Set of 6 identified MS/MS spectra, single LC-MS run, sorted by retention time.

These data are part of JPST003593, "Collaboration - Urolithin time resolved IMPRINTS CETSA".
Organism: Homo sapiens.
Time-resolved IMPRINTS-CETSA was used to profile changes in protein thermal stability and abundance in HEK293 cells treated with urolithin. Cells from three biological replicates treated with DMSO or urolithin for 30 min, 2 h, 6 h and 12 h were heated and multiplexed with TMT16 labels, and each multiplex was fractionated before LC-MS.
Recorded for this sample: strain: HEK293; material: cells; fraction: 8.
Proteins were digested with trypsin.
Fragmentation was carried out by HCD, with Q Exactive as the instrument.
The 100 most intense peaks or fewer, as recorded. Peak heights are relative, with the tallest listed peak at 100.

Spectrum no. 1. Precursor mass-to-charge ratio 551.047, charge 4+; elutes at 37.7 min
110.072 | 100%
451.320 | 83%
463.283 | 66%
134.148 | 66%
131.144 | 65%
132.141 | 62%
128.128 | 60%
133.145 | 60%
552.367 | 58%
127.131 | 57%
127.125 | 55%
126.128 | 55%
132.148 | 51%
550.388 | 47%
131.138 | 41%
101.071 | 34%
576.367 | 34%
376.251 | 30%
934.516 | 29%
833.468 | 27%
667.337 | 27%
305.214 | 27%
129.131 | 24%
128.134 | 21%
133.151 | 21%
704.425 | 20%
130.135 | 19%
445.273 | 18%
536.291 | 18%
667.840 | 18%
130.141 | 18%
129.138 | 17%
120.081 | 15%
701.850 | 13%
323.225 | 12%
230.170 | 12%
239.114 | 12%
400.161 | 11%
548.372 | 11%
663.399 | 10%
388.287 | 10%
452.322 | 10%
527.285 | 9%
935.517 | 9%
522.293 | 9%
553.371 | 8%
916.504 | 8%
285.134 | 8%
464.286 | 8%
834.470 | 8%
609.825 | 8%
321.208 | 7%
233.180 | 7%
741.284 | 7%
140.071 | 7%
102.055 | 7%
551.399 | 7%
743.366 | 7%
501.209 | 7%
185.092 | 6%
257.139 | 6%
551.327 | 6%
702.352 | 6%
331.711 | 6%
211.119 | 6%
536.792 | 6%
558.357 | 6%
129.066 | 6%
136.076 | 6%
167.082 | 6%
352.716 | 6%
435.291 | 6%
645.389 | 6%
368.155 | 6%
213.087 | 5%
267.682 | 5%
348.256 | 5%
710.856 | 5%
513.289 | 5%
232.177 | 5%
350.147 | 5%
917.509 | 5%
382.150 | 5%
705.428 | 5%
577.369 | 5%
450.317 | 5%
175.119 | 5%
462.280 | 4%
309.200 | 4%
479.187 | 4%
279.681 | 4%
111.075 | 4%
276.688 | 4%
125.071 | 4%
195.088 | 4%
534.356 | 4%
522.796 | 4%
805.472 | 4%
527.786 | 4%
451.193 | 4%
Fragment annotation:
451.320: y1 +K[TMTpro]
276.688: y2²⁺ +T
376.251: b1 +[TMTpro]-A
463.283: b2 +S
576.367: b3 +L
704.425: b4 +Q
833.468: b5 +E
934.516: b6 +T
536.291: b7²⁺ +H
609.825: b8²⁺ +F
667.337: b9²⁺ +D
710.856: b10²⁺ +S
534.356: y2-H2O
267.682: y2-H2O²⁺
663.399: y3-NH3
331.711: y3-H2O²⁺
445.273: b2-H2O
558.357: b3-H2O
916.504: b6-H2O
527.285: b7-H2O²⁺
701.850: b10-H2O²⁺
348.256: a1
435.291: a2
548.372: a3
805.472: a5
211.119: int(TH-CO)
239.114: int(TH)
257.139: int(HF-CO)
285.134: int(HF)
350.147: int(ETH-H2O)
368.155: int(ETH)
400.161: int(HFD)
501.209: int(THFD)
101.071: imm. Q
102.055: imm. E
110.072: imm. H
120.081: imm. F
305.214: tag ion
126.128: reporter ion
127.125: reporter ion
127.131: reporter ion
128.128: reporter ion
128.134: reporter ion
129.131: reporter ion
129.138: reporter ion
130.135: reporter ion
130.141: reporter ion
131.138: reporter ion
131.144: reporter ion
132.141: reporter ion
132.148: reporter ion
133.145: reporter ion
133.151: reporter ion
134.148: reporter ion
111.075: imm. H isotope
452.322: y1 isotope
464.286: b2 isotope
527.786: b7-H2O²⁺ isotope
536.792: b7²⁺ isotope
577.369: b3 isotope
667.840: b9²⁺ isotope
702.352: b10-H2O²⁺ isotope
705.428: b4 isotope
834.470: b5 isotope
917.509: b6-H2O isotope
935.517: b6 isotope
Best hit: [TMTpro]-ASLQETHFDSTQTK[TMTpro]
Probability correct: 0.99
Alternatives: n/a
Modifications: a TMTpro tag on the N-terminus and a TMTpro tag on K14
Chemical formula: C83[13C]14H155N21[15N]4O32
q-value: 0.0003

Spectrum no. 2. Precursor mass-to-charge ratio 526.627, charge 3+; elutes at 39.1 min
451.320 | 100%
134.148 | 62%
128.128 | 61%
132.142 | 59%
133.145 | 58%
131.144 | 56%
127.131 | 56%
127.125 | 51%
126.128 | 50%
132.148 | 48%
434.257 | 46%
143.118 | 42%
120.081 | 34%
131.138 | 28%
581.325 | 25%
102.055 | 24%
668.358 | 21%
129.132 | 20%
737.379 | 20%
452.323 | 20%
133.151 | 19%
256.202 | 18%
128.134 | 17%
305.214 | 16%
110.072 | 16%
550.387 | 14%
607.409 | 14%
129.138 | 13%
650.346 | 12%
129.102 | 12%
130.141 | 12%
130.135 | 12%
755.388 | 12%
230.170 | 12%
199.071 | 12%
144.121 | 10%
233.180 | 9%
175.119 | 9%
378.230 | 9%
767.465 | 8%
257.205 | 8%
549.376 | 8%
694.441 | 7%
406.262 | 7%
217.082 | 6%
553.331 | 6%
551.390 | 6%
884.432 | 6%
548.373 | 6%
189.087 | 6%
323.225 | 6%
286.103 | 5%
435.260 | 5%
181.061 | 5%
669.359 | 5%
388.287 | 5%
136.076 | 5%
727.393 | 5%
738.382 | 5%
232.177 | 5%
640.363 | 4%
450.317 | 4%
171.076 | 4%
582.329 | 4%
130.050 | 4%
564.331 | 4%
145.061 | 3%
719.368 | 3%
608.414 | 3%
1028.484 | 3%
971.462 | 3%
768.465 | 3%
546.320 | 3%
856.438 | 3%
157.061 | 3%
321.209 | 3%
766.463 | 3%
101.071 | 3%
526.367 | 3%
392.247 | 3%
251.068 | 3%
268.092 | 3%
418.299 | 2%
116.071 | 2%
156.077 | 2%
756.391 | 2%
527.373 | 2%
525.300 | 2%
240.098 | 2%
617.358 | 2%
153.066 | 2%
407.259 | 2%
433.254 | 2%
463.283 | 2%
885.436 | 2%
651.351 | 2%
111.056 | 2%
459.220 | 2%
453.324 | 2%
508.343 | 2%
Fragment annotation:
451.320: y1 +K[TMTpro]
550.387: y2 +V
607.409: y3 +G
694.441: y4 +S
434.257: b1 +[TMTpro]-E
581.325: b2 +F
668.358: b3 +S
755.388: b4 +S
884.432: b5 +E
971.462: b6 +S
1028.484: b7 +G
650.346: b3-H2O
737.379: b4-H2O
406.262: a1
553.331: a2
640.363: a3
727.393: a4
856.438: a5
145.061: int(SG)
189.087: int(SE-CO)
199.071: int(SE-H2O)
217.082: int(SE)
102.055: imm. E
120.081: imm. F
305.214: tag ion
126.128: reporter ion
127.125: reporter ion
127.131: reporter ion
128.128: reporter ion
128.134: reporter ion
129.132: reporter ion
129.138: reporter ion
130.135: reporter ion
130.141: reporter ion
131.138: reporter ion
131.144: reporter ion
132.142: reporter ion
132.148: reporter ion
133.145: reporter ion
133.151: reporter ion
134.148: reporter ion
435.260: b1 isotope
452.323: y1 isotope
453.324: y1 2nd isotope
551.390: y2 isotope
582.329: b2 isotope
608.414: y3 isotope
651.351: b3-H2O isotope
669.359: b3 isotope
738.382: b4-H2O isotope
756.391: b4 isotope
885.436: b5 isotope
Best hit: [TMTpro]-EFSSESGVK[TMTpro]
Probability correct: 0.99
Alternatives: n/a
Modifications: a TMTpro tag on the N-terminus and a TMTpro tag on K9
Chemical formula: C57[13C]14H114N12[15N]4O23
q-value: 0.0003

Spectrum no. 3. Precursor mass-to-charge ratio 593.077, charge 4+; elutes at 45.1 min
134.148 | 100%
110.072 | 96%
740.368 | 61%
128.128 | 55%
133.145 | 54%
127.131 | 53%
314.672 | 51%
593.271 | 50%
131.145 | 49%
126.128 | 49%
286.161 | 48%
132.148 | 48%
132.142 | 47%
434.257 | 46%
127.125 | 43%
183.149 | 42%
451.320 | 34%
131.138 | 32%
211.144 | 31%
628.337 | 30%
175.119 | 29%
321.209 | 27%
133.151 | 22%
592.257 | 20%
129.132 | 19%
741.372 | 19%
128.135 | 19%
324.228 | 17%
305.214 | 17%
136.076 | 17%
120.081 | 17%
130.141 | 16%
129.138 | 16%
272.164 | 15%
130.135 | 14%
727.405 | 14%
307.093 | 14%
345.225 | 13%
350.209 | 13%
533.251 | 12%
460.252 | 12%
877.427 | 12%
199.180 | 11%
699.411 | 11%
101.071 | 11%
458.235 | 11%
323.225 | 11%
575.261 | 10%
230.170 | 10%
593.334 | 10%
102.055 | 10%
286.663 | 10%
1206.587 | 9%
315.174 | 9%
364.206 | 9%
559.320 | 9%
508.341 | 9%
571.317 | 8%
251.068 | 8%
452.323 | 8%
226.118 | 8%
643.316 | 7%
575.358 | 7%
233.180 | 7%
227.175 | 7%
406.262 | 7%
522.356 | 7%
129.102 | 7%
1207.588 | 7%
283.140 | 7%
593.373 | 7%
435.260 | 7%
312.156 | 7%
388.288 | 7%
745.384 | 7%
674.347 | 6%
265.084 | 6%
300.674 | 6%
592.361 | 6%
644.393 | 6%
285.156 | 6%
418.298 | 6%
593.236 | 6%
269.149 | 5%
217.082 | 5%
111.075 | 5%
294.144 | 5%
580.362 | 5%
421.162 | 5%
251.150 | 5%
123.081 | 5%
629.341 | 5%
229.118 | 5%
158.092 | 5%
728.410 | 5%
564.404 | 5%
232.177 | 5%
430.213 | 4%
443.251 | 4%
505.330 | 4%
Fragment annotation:
175.119: y1 +R
458.235: y4 +PAD
643.316: y6 +GQ
740.368: y7 +P
877.427: y8 +H
1206.587: y11 +SEI
434.257: b1 +[TMTpro]-E
571.317: b2 +H
286.161: b2²⁺
628.337: b3 +G
314.672: b3²⁺
727.405: b4 +V
364.206: b4²⁺
158.092: y1-NH3
430.213: y8-H2O²⁺
406.262: a1
699.411: a4
183.149: int(PI-CO)
199.180: int(IL-CO)
211.144: int(PI)
217.082: int(SE)
226.118: int(QP)
227.175: int(IL)
251.150: int(IH)
283.140: int(PGQ)
324.228: int(PIL)
443.251: int(LISE)
101.071: imm. Q
102.055: imm. E
110.072: imm. H
305.214: tag ion
126.128: reporter ion
127.125: reporter ion
127.131: reporter ion
128.128: reporter ion
128.135: reporter ion
129.132: reporter ion
129.138: reporter ion
130.135: reporter ion
130.141: reporter ion
131.138: reporter ion
131.145: reporter ion
132.142: reporter ion
132.148: reporter ion
133.145: reporter ion
133.151: reporter ion
134.148: reporter ion
111.075: imm. H isotope
286.663: b2²⁺ isotope
315.174: b3²⁺ isotope
435.260: b1 isotope
629.341: b3 isotope
728.410: b4 isotope
741.372: y7 isotope
1207.588: y11 isotope
Best hit: [TMTpro]-EHGVPILISEIHPGQPADR
Probability correct: 0.99
Alternatives: n/a
Modifications: a TMTpro tag on the N-terminus
Chemical formula: C99[13C]7H170N28[15N]2O31
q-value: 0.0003

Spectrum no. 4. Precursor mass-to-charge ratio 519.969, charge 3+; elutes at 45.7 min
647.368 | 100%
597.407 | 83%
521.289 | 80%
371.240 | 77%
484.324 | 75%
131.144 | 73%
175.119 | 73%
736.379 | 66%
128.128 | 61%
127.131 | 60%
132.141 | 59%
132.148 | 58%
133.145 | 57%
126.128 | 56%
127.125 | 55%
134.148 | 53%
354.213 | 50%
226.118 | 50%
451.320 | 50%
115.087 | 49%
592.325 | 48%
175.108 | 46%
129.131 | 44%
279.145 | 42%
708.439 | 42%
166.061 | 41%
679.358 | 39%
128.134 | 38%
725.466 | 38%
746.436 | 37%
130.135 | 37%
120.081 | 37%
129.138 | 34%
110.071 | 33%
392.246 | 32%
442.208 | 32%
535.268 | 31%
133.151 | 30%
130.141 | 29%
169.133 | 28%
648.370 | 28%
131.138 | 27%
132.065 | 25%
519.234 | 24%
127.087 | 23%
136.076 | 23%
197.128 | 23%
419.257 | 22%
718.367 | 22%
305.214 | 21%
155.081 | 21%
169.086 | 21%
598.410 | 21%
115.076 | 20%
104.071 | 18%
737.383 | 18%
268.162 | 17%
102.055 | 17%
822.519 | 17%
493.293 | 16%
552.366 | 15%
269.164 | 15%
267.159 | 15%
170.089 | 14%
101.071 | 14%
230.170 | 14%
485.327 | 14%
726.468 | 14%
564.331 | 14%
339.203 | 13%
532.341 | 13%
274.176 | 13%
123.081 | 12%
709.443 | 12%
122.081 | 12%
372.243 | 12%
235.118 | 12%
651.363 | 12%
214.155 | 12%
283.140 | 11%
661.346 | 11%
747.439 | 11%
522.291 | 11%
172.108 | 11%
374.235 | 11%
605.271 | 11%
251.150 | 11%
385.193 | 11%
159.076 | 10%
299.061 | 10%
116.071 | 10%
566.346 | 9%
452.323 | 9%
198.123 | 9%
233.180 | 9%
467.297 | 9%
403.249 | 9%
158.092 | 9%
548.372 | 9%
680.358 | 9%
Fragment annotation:
175.119: y1 +R
371.240: y3 +PV
484.324: y4 +L
597.407: y5 +L
725.466: y6 +Q
822.519: y7 +P
392.246: b1 +[TMTpro]-S
592.325: b3 +EA
679.358: b4 +S
736.379: b5 +G
158.092: y1-NH3
354.213: y3-NH3
467.297: y4-NH3
708.439: y6-NH3
403.249: y7-NH3²⁺
661.346: b4-H2O
718.367: b5-H2O
493.293: a2
564.331: a3
651.363: a4
283.140: int(GPQ)
339.203: int(PQL)
101.071: imm. Q
102.055: imm. E
305.214: tag ion
126.128: reporter ion
127.125: reporter ion
127.131: reporter ion
128.128: reporter ion
128.134: reporter ion
129.131: reporter ion
129.138: reporter ion
130.135: reporter ion
130.141: reporter ion
131.138: reporter ion
131.144: reporter ion
132.141: reporter ion
132.148: reporter ion
133.145: reporter ion
133.151: reporter ion
134.148: reporter ion
372.243: y3 isotope
485.327: y4 isotope
598.410: y5 isotope
680.358: b4 isotope
709.443: y6-NH3 isotope
726.468: y6 isotope
737.383: b5 isotope
Best hit: [TMTpro]-SEASGPQLLPVR
Probability correct: 0.99
Alternatives: n/a
Modifications: a TMTpro tag on the N-terminus
Chemical formula: C62[13C]7H117N17[15N]2O21
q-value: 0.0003

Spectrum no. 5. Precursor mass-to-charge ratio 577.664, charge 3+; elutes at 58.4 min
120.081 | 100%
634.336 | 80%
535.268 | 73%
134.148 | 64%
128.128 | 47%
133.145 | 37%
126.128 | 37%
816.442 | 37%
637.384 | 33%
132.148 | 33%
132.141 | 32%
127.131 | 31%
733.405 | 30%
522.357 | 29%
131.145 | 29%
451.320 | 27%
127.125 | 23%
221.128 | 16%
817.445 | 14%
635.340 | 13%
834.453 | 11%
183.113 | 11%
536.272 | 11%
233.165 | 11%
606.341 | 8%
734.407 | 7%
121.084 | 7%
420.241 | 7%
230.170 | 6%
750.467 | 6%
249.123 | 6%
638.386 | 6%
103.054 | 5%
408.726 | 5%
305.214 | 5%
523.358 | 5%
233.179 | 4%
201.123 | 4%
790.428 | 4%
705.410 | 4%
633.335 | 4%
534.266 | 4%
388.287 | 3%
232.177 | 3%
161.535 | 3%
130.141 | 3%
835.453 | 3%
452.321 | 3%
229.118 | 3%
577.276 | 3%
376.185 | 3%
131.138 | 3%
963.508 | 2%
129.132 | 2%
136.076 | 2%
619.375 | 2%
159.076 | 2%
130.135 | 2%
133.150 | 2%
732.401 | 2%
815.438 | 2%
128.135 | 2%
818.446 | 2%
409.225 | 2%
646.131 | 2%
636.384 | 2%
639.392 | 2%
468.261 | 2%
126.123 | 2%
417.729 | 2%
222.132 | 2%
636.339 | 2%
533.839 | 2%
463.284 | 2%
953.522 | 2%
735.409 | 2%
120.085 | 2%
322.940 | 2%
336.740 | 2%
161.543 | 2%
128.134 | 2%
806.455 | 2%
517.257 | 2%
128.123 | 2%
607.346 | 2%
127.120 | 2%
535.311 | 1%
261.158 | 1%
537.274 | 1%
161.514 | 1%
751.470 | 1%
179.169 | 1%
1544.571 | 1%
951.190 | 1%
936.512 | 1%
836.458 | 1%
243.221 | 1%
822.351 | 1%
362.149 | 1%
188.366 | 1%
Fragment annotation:
451.320: y1 +K[TMTpro]
522.357: y2 +A
637.384: y3 +D
750.467: y4 +I
420.241: b1 +[TMTpro]-D
535.268: b2 +D
634.336: b3 +V
733.405: b4 +V
834.453: b5 +T
619.375: y3-H2O
517.257: b2-H2O
816.442: b5-H2O
963.508: b6-H2O
606.341: a3
705.410: a4
806.455: a5
183.113: int(VT-H2O)
201.123: int(VT)
221.128: int(TF-CO)
229.118: int(ID)
233.165: int(FI-CO)
249.123: int(TF)
261.158: int(FI)
376.185: int(FID)
120.081: imm. F
305.214: tag ion
126.123: reporter ion
126.128: reporter ion
127.120: reporter ion
127.125: reporter ion
127.131: reporter ion
128.123: reporter ion
128.128: reporter ion
128.134: reporter ion
128.135: reporter ion
129.132: reporter ion
130.135: reporter ion
130.141: reporter ion
131.138: reporter ion
131.145: reporter ion
132.141: reporter ion
132.148: reporter ion
133.145: reporter ion
133.150: reporter ion
134.148: reporter ion
121.084: imm. F isotope
222.132: int(TF-CO) isotope
452.321: y1 isotope
523.358: y2 isotope
536.272: b2 isotope
537.274: b2 2nd isotope
607.346: a3 isotope
635.340: b3 isotope
636.339: b3 2nd isotope
638.386: y3 isotope
639.392: y3 2nd isotope
734.407: b4 isotope
735.409: b4 2nd isotope
751.470: y4 isotope
817.445: b5-H2O isotope
818.446: b5-H2O 2nd isotope
835.453: b5 isotope
836.458: b5 2nd isotope
Best hit: [TMTpro]-DDVVTFIDAK[TMTpro]
Probability correct: 0.99
Alternatives: n/a
Modifications: a TMTpro tag on the N-terminus and a TMTpro tag on K10
Chemical formula: C66[13C]14H129N13[15N]4O24
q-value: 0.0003

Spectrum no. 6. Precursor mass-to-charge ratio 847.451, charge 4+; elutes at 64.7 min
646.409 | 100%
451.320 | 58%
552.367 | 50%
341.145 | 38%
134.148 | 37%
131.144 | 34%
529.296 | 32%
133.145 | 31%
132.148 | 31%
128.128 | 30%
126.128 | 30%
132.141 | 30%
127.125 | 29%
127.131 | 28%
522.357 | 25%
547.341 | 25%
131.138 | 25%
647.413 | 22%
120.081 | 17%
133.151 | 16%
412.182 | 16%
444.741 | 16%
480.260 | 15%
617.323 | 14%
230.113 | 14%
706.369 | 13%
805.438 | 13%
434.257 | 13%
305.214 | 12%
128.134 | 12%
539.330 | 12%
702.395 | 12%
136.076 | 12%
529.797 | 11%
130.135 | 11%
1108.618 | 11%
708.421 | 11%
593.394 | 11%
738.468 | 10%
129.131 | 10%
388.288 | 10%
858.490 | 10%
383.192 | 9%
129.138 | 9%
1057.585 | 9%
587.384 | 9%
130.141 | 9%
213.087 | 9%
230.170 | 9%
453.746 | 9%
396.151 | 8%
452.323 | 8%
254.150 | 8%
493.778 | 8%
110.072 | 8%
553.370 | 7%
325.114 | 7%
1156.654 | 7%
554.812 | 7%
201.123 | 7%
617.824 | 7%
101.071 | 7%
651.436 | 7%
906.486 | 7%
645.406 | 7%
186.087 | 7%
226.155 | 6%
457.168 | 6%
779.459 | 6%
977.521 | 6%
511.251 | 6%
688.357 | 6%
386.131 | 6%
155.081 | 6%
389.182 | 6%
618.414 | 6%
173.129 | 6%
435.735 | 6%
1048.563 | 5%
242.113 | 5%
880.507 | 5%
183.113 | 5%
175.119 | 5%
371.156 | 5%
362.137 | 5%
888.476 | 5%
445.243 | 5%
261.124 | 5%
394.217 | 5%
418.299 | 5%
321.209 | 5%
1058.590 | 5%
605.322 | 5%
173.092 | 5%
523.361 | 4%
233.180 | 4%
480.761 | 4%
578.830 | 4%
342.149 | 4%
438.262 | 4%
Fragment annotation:
451.320: y1 +K[TMTpro]
552.367: y2 +T
651.436: y3 +V
738.468: y4 +S
1108.618: y8
554.812: y8²⁺
434.257: b1 +[TMTpro]-E
547.341: b2 +L
646.409: b3 +V
858.490: b5 +PD
1057.585: b7 +QA
1156.654: b8 +V
618.414: a3
242.113: int(SPG)
341.145: int(PDQ)
371.156: int(PGSE)
412.182: int(PDQA)
511.251: int(PDQAV)
101.071: imm. Q
120.081: imm. F
305.214: tag ion
126.128: reporter ion
127.125: reporter ion
127.131: reporter ion
128.128: reporter ion
128.134: reporter ion
129.131: reporter ion
129.138: reporter ion
130.135: reporter ion
130.141: reporter ion
131.138: reporter ion
131.144: reporter ion
132.141: reporter ion
132.148: reporter ion
133.145: reporter ion
133.151: reporter ion
134.148: reporter ion
342.149: int(PDQ) isotope
452.323: y1 isotope
553.370: y2 isotope
647.413: b3 isotope
1058.590: b7 isotope
Best hit: [TMTpro]-ELVPDQAVISDSTFSLANSPGSESVTK[TMTpro]
Probability correct: 0.99
Alternatives: n/a
Modifications: a TMTpro tag on the N-terminus and a TMTpro tag on K27
Chemical formula: C135[13C]14H242N32[15N]4O52
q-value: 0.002